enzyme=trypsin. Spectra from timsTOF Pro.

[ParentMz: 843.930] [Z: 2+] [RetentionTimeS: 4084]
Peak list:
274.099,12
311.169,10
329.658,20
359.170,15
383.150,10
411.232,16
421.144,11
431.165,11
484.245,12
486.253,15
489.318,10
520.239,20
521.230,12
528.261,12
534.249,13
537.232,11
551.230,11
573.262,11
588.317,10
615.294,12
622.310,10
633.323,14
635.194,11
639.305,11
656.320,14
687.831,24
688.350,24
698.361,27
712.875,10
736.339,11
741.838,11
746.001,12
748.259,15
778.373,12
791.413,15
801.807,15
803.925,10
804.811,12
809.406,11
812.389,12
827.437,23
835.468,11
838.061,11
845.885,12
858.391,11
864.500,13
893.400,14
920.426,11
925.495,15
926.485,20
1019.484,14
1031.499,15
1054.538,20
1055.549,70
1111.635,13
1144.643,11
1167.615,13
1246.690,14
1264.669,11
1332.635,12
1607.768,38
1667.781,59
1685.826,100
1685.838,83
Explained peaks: y4 (484.245), y6 (698.361), y8 (925.495), y9 (1054.538), y10 (1167.615), b5 (520.239), b6 (633.323), y7-NH3 (809.406)
Interpretation: FSGEVIEVQTLYSSK
Assignment confidence: 0.90
Elemental formula: C76H119N17O26; Theoretical neutral mass: 1685.8512 Da; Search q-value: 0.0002; Neutral mass: 1685.845 Da; Stretches of unproven order: F1-V5, V8-Q9, T10-L11, Y12-K15